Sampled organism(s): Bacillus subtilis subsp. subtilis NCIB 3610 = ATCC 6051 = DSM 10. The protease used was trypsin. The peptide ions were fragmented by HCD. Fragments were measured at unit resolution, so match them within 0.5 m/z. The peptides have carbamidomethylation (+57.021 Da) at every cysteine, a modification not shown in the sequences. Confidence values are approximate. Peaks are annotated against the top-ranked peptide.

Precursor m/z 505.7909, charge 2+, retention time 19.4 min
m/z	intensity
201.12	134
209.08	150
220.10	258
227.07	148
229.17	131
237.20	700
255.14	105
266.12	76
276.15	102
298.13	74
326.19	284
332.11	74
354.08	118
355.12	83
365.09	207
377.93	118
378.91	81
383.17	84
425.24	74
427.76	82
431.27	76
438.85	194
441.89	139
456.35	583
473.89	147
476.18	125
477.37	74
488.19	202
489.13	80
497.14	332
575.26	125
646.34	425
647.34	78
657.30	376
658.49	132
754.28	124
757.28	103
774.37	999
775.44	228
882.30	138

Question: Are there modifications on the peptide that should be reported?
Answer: No, none to report.

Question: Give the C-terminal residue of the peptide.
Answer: Arginine, written R.

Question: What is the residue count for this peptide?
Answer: It has 9 residues.

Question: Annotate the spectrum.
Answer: 476.18 y4, 575.26 y5, 646.34 y6, 774.37 y7, 456.35 y8^2, 237.20 b2, 365.09 b3, 209.08 a2, 497.14 prec-H2O^2, 647.34 y6+i, 775.44 y7+i

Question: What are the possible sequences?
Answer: VHQAVTSLR
P(correct): 0.99

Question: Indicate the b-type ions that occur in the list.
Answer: b2 and b3.

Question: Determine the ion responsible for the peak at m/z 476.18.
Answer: Peak m/z 476.18 -> y4: the last 4 residues (TSLR), charge 1+.

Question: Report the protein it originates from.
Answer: Uncharacterized EAL-domain containing protein YkuI (ykuI, O35014), residues 279 to 287.

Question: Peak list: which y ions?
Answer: y4, y5, y6, y7 and y8.